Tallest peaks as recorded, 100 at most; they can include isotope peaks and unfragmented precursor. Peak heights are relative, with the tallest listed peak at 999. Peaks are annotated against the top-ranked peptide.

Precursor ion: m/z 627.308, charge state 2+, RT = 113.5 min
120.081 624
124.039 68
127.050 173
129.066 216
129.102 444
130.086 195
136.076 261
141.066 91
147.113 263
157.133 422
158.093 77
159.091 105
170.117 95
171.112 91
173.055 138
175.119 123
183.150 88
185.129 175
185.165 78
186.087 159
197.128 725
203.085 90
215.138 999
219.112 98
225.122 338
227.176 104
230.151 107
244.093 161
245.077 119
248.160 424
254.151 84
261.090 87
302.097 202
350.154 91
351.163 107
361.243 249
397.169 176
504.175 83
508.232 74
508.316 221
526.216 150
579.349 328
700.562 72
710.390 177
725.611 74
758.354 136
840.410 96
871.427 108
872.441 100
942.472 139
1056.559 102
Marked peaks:
ion	m/z
imm. F	120.081
y1-H2O	129.102
y1-NH3	130.086
y1	147.113
internal LG	171.112
internal GD	173.055
internal MA	203.085
a2	215.138
internal AF	219.112
b2-H2O	225.122
y2-H2O	230.151
internal DE	245.077
y2	248.160
internal EM	261.090
internal GDE	302.097
internal MAF	350.154
y3	361.243
b4-H2O	397.169
y4	508.316
b5-H2O	526.216
y5	579.349
y6	710.390
Likeliest peptide: ELGDEMAFLTK
Confidence in the match: firm
Modified residues: none; Calculated mass: 1252.6009 Da; Explained intensity: 57%; Bond coverage: 6 of 10; Protein: Inosine/xanthosine triphosphatase (PMI3715, B4EY51); Location: 119-129; Species: Proteus mirabilis; Measured neutral mass: 1252.601 Da; Order taken from the database: E1-E5

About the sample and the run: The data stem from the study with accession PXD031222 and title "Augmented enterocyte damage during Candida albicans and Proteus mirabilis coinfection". Species in the dataset: Candida albicans and Proteus mirabilis HI4320. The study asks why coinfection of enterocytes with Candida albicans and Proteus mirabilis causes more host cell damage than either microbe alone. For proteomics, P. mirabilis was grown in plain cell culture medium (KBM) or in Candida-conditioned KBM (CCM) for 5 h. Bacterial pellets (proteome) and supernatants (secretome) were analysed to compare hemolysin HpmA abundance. Enzyme used for proteolysis: trypsin. Tandem mass spectra were obtained on Q Exactive HF.